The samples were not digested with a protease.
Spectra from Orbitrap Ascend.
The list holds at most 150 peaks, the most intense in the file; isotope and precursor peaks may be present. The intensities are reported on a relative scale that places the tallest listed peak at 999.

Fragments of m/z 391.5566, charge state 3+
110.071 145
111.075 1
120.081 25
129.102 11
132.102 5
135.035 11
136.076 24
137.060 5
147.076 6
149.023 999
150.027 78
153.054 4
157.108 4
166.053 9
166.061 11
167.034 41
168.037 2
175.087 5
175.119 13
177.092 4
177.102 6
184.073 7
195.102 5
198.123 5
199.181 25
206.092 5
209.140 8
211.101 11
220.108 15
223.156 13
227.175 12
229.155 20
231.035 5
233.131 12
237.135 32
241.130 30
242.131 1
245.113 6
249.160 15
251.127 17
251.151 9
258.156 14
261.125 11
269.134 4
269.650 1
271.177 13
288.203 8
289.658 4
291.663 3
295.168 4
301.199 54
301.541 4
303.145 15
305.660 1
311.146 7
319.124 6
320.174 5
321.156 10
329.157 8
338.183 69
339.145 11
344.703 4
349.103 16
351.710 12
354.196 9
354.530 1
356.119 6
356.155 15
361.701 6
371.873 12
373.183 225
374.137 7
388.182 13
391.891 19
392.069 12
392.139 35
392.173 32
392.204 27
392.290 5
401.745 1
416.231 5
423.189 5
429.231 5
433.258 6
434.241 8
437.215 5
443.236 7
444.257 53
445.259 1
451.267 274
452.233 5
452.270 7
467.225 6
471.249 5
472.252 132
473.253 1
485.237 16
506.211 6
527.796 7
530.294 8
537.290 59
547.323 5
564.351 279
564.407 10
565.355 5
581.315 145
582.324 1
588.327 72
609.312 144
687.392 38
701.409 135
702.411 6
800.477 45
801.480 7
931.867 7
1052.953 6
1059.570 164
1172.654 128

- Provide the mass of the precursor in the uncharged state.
  1171.648 Da. Working: subtract the proton mass 1.00728 from the m/z, then multiply by 3.

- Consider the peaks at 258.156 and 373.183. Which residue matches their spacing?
  The gap equals 115.027 and corresponds to aspartate (D), which has a residue mass of 115.027.

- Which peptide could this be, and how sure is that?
  TRDVHIYRL - almost certain, 99%

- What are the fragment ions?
  y4 = 564.351, y3 = 451.267, b3 = 373.183, imm(H) = 110.071, a5 = 581.315, b5 = 609.312, y5 = 701.409, b4 = 472.252, precursor = 1172.654, a4 = 444.257, y6 = 800.477, int VH = 237.135, b2-NH3 = 241.130, imm(Y) = 136.076, b3-NH3 = 356.155, b2 = 258.156, y2-NH3 = 271.177, int HI-CO = 223.156, int HI = 251.151, y3-NH3 = 434.241, y2 = 288.203, int VH-CO = 209.140, y8-NH3^2 = 527.796, y3 isotope = 452.270, y6 isotope = 801.480, b7^2 = 443.236, b6^2 = 361.701, y3-H2O = 433.258, y5 isotope = 702.411, int YR = 320.174, y4-NH3 = 547.323, y4 isotope = 565.355, y1 = 132.102, b2-NH3 isotope = 242.131, imm(H) isotope = 111.075, a4 isotope = 445.259, b4 isotope = 473.253

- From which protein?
  Helicase SRCAP (SRCAP, Q6ZRS2), residues 2158 to 2166.

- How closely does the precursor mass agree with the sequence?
  That is an error of +1.5 ppm, since the calculated m/z is 391.5560.

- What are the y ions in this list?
  y1, y2, y3, y4, y5 and y6.